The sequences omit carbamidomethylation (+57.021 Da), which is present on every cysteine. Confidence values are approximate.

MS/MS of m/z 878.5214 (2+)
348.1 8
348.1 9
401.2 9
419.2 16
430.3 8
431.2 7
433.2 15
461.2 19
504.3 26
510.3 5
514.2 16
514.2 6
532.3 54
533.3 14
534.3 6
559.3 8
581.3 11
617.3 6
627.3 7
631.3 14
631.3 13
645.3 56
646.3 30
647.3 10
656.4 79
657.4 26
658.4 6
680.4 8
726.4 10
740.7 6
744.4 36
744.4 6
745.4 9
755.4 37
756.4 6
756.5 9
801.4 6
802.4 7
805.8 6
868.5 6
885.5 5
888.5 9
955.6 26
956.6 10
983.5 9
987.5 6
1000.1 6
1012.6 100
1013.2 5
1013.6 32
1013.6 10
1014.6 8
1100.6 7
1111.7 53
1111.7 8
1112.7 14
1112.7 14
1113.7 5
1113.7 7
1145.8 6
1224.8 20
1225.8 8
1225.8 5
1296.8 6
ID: LSM[Oxidation]LAIVGSIVPELLGK (confidence 0.99)
Molecular formula: C80H142N18O23S; Precursor mass error: +3.8 ppm; Share of listed intensity explained: 70%; Bonds covered: 11 of 16; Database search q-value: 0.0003
Peaks accounted for:
y10 1012.6
y6 656.4
b6 645.3
b5 532.3
y11 1111.7
y7 755.4
b7 744.4
b6 M+1 646.3
y9 955.6
y6 M+1 657.4
a5 504.3
y12 1224.8
b4 461.2
b5-18 514.2
a4 433.2
b5 M+1 533.3
y9 M+1 956.6
b7-18 726.4
b10-18 983.5
b3 348.1
b9 888.5
y5 559.3
y12 M+1 1225.8
y4 430.3
b6-18 627.3
b11 1100.6
y8 868.5
b8 801.4
y7 M+1 756.4
a6 617.3

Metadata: organism=Euglena gracilis. Sample details: strain: NIES-48; material: cells; treatment: anaerobic (sealed, dark, no shaking, 2 days); medium: nitrogen-free modified Cramer-Myers medium pH 3.5; extract: K-epsilon-GG ubiquitin remnant peptide enrichment; method: timsTOF HT, 60 min gradient, DDA. The proteins were cleaved with trypsin. MS2 resolution: low (0.5 m/z tolerance).